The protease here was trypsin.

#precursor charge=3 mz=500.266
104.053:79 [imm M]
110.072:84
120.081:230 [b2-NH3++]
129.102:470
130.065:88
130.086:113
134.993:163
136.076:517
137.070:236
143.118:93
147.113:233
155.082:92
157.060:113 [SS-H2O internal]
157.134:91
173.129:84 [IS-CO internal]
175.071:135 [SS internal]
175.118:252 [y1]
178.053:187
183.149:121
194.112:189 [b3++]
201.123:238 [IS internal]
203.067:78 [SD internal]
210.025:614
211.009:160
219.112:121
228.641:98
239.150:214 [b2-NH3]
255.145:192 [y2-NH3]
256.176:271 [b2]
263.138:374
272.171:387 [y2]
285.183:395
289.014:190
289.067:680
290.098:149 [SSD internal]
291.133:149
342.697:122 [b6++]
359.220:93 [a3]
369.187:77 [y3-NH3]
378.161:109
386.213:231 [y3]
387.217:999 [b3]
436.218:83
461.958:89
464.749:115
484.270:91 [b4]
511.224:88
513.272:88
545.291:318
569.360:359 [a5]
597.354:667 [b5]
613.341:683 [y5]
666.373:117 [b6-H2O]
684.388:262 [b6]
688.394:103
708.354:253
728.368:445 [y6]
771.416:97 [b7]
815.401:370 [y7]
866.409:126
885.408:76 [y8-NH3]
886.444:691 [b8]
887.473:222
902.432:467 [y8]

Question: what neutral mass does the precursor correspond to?
It is 1497.776 Da, since (m/z − 1.00728) × 3 gives that value.

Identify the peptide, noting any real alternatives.
VRMPISSDLNNPR (0.99)

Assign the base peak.
The ion b3 gives the peak at m/z 387.217; it corresponds to the first 3 residues (VRM), charge 1+.

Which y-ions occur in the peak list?
y1, y2, y3, y5, y6, y7 and y8.

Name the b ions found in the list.
b2, b3, b4, b5, b6, b7 and b8.

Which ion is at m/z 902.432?
Assignment for m/z 902.432: y8, i.e. the last 8 residues (SSDLNNPR), charge 1+.